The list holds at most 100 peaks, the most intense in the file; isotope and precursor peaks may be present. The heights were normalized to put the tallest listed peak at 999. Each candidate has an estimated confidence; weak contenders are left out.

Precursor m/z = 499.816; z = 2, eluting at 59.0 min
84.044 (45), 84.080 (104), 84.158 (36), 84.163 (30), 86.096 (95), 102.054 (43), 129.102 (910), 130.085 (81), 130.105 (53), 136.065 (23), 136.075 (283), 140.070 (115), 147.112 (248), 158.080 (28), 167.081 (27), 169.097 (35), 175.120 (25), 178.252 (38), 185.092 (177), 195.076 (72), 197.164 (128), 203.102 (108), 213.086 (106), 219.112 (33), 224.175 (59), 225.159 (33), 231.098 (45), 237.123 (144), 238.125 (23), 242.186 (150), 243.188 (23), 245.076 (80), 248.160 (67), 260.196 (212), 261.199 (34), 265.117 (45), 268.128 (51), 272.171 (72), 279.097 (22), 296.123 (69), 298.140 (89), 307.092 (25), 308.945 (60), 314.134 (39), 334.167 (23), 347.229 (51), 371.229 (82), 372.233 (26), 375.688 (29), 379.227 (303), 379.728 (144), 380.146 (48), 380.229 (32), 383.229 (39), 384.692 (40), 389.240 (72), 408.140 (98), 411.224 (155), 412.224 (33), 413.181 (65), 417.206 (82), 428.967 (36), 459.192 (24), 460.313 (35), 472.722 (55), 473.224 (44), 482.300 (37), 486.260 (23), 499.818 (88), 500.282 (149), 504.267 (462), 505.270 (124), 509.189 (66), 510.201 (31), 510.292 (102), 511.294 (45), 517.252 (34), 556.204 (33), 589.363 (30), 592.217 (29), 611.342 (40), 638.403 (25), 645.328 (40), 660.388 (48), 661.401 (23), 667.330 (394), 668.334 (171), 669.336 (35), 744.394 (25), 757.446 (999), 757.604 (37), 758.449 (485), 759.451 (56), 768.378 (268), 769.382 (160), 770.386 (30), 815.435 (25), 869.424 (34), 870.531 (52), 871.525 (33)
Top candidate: KIPAEIVTK (almost certain)
Backbone bonds with an ion: 8 of 8
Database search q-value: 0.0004
Precursor neutral mass: 997.617 Da
Residues the ladder does not order: none
Interpreted peaks:
147.112  y1+
248.160  y2+
347.229  y3+
460.313  y4+
589.363  y5+
660.388  y6+
757.446  y7+
379.227  y7++
870.531  y8+
242.186  b2+
129.102  y1-H2O+
130.085  y1-NH3+
224.175  b2-H2O+
225.159  b2-NH3+
499.818  precursor++
298.140  internal PAE
411.224  internal IPAE
510.292  internal PAEIV
611.342  internal PAEIVT
84.044  imm(E-H2O)
84.080  imm(K-NH3)
86.096  imm(L/I)
102.054  imm(E)
130.105  y1-H2O+ M+1
243.188  b2+ M+1
379.728  y7++ M+1
380.229  y7++ M+2
412.224  internal IPAE M+1
511.294  internal PAEIV M+1
758.449  y7+ M+1
759.451  y7+ M+2

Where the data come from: Conditions of this sample: organism: Saccharomyces cerevisiae. The enzyme used for digestion was trypsin. Dissociation method: HCD.